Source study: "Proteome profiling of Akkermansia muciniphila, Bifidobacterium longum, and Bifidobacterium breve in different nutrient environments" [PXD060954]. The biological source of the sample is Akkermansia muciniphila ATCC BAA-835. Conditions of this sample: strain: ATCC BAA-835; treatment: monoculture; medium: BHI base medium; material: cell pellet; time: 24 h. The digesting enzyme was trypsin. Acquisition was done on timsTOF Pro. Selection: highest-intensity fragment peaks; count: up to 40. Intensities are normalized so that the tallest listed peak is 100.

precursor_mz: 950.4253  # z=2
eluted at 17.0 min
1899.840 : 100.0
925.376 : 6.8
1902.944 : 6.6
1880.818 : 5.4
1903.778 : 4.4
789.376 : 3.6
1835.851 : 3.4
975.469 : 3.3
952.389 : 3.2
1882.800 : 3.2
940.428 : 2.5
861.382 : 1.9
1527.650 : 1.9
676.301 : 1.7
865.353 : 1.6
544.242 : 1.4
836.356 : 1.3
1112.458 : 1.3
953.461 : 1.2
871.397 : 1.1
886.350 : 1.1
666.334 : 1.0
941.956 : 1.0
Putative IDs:
  DKNGNFIWPGYGDNM(ox)R 0.60
Peak assignments:
1899.840 : 100.0 p
925.376 : 6.8 y8
1902.944 : 6.6 n/a
1880.818 : 5.4 n/a
1903.778 : 4.4 n/a
789.376 : 3.6 b7
1835.851 : 3.4 n/a
975.469 : 3.3 b8
952.389 : 3.2 n/a
1882.800 : 3.2 n/a
940.428 : 2.5 n/a
861.382 : 1.9 y8-CH4SO
1527.650 : 1.9 n/a
676.301 : 1.7 b6
865.353 : 1.6 n/a
544.242 : 1.4 n/a
836.356 : 1.3 n/a
1112.458 : 1.3 n/a
953.461 : 1.2 n/a
871.397 : 1.1 n/a
886.350 : 1.1 n/a
666.334 : 1.0 n/a
941.956 : 1.0 n/a